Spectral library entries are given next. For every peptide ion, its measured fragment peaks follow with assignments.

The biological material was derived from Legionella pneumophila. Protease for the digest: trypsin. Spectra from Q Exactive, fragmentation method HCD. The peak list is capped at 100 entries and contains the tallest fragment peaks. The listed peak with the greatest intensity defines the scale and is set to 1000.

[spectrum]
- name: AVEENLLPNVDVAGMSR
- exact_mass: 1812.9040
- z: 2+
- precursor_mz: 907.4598
1429.770 | 13
1385.721 | 35 y13
1271.678 | 50 y12
1158.594 | 212 y11
1131.504 | 15
1045.510 | 1000 y10
1028.485 | 20 y10-NH3
957.598 | 33
948.458 | 21 y9
902.506 | 26
834.414 | 18 y8
803.437 | 26
796.404 | 13
769.409 | 34 b7
752.382 | 34 b7-NH3
735.345 | 50 y7
724.388 | 36
670.341 | 23
656.325 | 116 b6
653.313 | 22
639.299 | 48 b6-NH3
628.330 | 20 a6
623.339 | 14
620.319 | 80 y6
611.304 | 45
599.303 | 12
577.335 | 142
576.310 | 38
559.324 | 15
557.256 | 30
543.241 | 34 b5
540.230 | 16
526.214 | 43 b5-NH3
524.273 | 20
521.250 | 41 y5
510.256 | 13
486.219 | 33 int(EENL)
468.209 | 25
453.234 | 13
450.213 | 27 y4
440.214 | 16
429.198 | 26 b4
425.239 | 17
412.255 | 44
411.187 | 17 b4-H2O
393.213 | 29
384.260 | 32
375.202 | 13
373.135 | 51 int(EEN)
360.158 | 13
358.161 | 21 int(VEE)
357.177 | 38 int(ENL)
355.234 | 65
355.125 | 44 int(EEN-H2O)
353.182 | 15
350.171 | 14
341.218 | 26 int(NLL)
339.166 | 18 int(ENL-H2O)
336.192 | 15
327.239 | 82
311.171 | 12 int(PNV)
302.369 | 18
302.358 | 14
300.155 | 34 b3
299.171 | 34
298.212 | 19
284.197 | 14
279.170 | 32
279.135 | 14
263.139 | 18
262.151 | 20 y2
259.093 | 29 int(EE)
244.093 | 19 int(EN)
242.150 | 62
241.082 | 15 int(EE-H2O)
233.150 | 15
229.155 | 16
229.118 | 20 int(VE)
228.134 | 49 int(NL)
227.175 | 14 int(LL)
223.108 | 29
215.139 | 19
212.103 | 13 int(PN)
205.097 | 27
201.123 | 29 int(VE-CO)
200.139 | 18 int(NL-CO)
188.071 | 15
185.128 | 33
175.119 | 27 y1
173.129 | 13
171.113 | 81 b2
169.097 | 16
166.086 | 21
159.092 | 25
143.118 | 58 a2
136.076 | 47
129.102 | 29
120.081 | 32
116.166 | 34
110.072 | 15
Confidence: 99%

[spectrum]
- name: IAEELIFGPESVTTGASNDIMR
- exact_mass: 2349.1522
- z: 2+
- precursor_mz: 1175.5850
1794.867 | 125 y17
1681.785 | 645 y16
1534.716 | 895 y15
1527.757 | 79
1477.695 | 619 y14
1251.599 | 141 y12
1164.567 | 122 y11
1104.476 | 49
1065.499 | 434 y10
964.452 | 183 y9
873.473 | 66 b8
863.403 | 238 y8
816.450 | 85 b7
806.382 | 65 y7
771.428 | 38
760.387 | 142
735.346 | 177 y6
732.394 | 57
713.401 | 50
713.348 | 50
703.366 | 296
700.369 | 41
685.354 | 41
675.371 | 62
669.382 | 277 b6
658.344 | 79
648.313 | 69 y5
647.303 | 53
641.387 | 96 a6
624.359 | 90
613.318 | 43
600.317 | 73
590.281 | 145
574.323 | 43
569.329 | 38
556.297 | 1000 b5
540.339 | 58
538.286 | 121 b5-H2O
534.271 | 83 y4
528.303 | 385 a5
511.276 | 203
510.292 | 44
488.287 | 55
485.259 | 95 int(EELI)
467.249 | 75
464.213 | 63
462.271 | 59
461.240 | 41
460.291 | 48
456.245 | 39
451.291 | 46
443.214 | 872 b4
439.255 | 54
431.193 | 40 int(FGPE)
429.198 | 53
427.255 | 124
425.203 | 77 b4-H2O
419.243 | 182 y3
415.218 | 96 a4
410.238 | 39
409.244 | 71
398.191 | 52
375.203 | 62
374.243 | 55 int(LIF)
372.176 | 235 int(EEL)
356.218 | 164 int(ELI)
354.166 | 88 int(EEL-H2O)
338.207 | 88 int(ELI-H2O)
330.129 | 301 int(AEE)
314.171 | 199 b3
310.213 | 41
306.159 | 102 y2
306.145 | 45
302.366 | 125
298.212 | 41
279.134 | 66
261.160 | 51 int(IF)
259.092 | 147 int(EE)
243.134 | 175 int(EL)
230.113 | 69 int(TGA)
229.154 | 48
228.134 | 67
227.175 | 100 int(LI)
215.139 | 59 int(EL-CO)
212.331 | 150
205.097 | 37 int(FG)
201.123 | 53 int(VT)
201.087 | 186 int(AE)
199.180 | 59 int(LI-CO)
197.128 | 60
185.128 | 149 b2
175.119 | 148 y1
173.092 | 41 int(AE-CO)
166.086 | 44
159.092 | 39
157.134 | 63 a2
136.076 | 53
129.102 | 56
120.081 | 111 F immonium
110.072 | 41
Confidence: 99%